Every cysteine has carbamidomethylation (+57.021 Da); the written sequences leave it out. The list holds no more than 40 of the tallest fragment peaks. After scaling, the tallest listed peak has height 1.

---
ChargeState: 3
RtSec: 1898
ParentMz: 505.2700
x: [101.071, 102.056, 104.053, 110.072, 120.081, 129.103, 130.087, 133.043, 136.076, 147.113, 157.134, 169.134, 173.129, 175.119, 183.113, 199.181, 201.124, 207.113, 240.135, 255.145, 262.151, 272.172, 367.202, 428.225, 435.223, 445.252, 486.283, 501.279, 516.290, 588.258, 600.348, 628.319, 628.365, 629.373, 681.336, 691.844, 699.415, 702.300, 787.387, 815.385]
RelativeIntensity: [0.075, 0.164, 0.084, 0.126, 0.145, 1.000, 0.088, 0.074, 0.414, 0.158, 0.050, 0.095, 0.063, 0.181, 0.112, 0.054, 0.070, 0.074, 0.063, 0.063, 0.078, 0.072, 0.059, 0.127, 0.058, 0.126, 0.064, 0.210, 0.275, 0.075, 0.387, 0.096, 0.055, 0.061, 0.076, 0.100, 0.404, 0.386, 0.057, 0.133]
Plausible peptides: {"RAAECNIVVTQPR": "99%"}
Modified residues: only the fixed ones
Chemical formula: C62H108N22O20S
Backbone bonds with an ion: 8 of 12
Assignments: 101.071 -> immonium Q | 102.056 -> immonium E | 133.043 -> immonium C(cam) | 175.119 -> y1 | 255.145 -> y2-NH3 | 272.172 -> y2 | 428.225 -> b4 | 501.279 -> y4 | 588.258 -> b5 | 600.348 -> y5 | 699.415 -> y6 | 702.300 -> b6 | 787.387 -> a7 | 815.385 -> b7

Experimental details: Origin (species): Homo sapiens. Recorded for this sample: strain: K562; material: nuclear fraction; extract: total protein; method: nanoLC-MS/MS Q Exactive Plus, data-dependent. Fragmentation mode: HCD.